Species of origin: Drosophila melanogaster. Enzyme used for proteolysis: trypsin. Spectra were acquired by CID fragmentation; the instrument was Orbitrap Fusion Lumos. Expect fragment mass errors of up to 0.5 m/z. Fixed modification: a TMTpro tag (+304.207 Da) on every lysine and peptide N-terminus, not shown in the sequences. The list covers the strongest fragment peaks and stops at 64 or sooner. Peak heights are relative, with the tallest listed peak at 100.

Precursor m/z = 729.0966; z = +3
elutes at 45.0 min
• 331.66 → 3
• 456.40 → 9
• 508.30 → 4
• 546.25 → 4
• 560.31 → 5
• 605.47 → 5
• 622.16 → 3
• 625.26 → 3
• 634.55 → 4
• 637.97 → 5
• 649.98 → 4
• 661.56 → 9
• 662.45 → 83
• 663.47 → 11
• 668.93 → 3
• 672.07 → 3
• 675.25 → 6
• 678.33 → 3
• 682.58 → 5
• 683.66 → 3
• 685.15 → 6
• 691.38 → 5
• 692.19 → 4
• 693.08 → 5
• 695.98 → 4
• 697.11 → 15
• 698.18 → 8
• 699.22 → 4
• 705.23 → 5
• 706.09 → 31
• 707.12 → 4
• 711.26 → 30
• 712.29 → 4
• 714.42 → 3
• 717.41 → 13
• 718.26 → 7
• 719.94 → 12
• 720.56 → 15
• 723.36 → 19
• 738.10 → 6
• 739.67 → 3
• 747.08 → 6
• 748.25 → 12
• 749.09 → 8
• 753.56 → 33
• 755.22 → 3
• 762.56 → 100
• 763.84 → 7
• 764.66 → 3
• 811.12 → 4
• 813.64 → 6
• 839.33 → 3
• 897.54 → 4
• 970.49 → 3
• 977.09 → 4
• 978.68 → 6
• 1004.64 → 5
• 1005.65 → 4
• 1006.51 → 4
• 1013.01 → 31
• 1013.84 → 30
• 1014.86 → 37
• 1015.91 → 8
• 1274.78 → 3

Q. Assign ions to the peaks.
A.
  508.30 y2
  662.45 y4
  1274.78 y10
  637.97 y10 2+
  897.54 y12 2+
  456.40 b3 2+
  605.47 b6 2+
  706.09 b8 2+
  762.56 b9 2+
  811.12 b10 2+
  697.11 b8-H2O 2+
  753.56 b9-H2O 2+
  723.36 p-H2O 3+
  663.47 y4 isotope

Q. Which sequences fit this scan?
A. SSKPSNNSLPGGK
Posterior probability: 0.98

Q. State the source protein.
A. Zinc finger matrin-type protein CG9776 (CG9776, Q9V468), residues 915 to 927.